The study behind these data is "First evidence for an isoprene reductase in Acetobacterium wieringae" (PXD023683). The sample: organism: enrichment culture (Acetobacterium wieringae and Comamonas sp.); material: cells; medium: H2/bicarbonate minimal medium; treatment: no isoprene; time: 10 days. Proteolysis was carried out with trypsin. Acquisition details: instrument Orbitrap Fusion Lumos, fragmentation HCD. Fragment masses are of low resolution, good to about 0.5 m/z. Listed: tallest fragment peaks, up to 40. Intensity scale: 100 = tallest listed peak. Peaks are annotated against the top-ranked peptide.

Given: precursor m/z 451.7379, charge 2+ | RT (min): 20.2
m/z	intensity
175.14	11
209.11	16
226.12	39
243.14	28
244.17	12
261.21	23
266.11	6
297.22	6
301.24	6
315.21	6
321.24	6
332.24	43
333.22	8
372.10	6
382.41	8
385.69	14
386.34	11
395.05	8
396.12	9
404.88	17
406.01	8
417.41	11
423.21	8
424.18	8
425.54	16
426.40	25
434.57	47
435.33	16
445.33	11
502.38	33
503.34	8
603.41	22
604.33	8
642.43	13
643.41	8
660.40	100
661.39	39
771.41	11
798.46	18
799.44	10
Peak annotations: b2-NH3 = 226.12 | b2 = 243.14 | y2 = 261.21 | y3-NH3 = 315.21 | y3 = 332.24 | y8(2+) = 395.05 | y4 = 445.33 | y5 = 502.38 | y5 iso1 = 503.34 | y6 = 603.41 | y6 iso1 = 604.33 | b7 or y7-H2O = 642.43 | y7 = 660.40 | y7 iso1 = 661.39 | y8-NH3 = 771.41
Interpretation: NQGTGIANK (99%)
PTMs: none; Formula: C36H63N13O14; Calculated mass: 901.4617 Da; Mass error: -0.5 ppm; Bonds covered: 7 of 8; Observed mass: 901.461 Da; Order not fixed by the main ion series: N8-K9